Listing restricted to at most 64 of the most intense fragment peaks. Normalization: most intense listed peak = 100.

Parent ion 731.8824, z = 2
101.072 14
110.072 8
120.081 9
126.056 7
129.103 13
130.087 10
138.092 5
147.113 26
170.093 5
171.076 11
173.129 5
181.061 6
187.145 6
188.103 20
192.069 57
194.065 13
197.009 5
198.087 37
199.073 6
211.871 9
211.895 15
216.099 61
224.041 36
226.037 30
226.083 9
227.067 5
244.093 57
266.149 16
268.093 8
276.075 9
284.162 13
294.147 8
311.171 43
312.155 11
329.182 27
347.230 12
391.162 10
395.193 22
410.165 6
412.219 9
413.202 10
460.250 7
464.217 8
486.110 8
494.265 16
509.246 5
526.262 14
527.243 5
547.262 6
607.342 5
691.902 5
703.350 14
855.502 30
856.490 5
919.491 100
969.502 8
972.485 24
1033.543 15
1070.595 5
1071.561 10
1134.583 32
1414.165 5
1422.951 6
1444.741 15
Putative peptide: QSITNPNTIM[Oxidation]SIK - 99%
Calculated mass: 1461.7497 Da; Precursor mass error: +0.4 ppm; Intensity explained: 48%; Cleavages seen: 7 of 12; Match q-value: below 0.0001; From protein: Chaperone protein DnaK (dnaK, P17820); Position in protein: 56-68; Species: Bacillus subtilis; Neutral mass: 1461.750 Da; Order taken from the database: Q1-S2, P6-I9, S11-I12
Fragment matches: 919.491 y8; 216.099 b2; 311.171 b3-H2O; 198.087 b2-H2O; 1134.583 y10; 329.182 b3; 147.113 y1; 188.103 a2; 494.265 y4; 1033.543 y9; 101.072 a1; 526.262 b5-H2O; 129.103 y1-H2O; 347.230 y3; 312.155 b3-NH3; 413.202 b4-NH3; 130.087 y1-NH3; 412.219 b4-H2O; 969.502 b9; 460.250 y8++; 199.073 b2-NH3; 527.243 b5-NH3

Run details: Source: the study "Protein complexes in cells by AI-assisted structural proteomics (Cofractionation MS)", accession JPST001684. The material is from Bacillus subtilis subsp. subtilis str. 168. The protease here was trypsin. The data come from Q Exactive.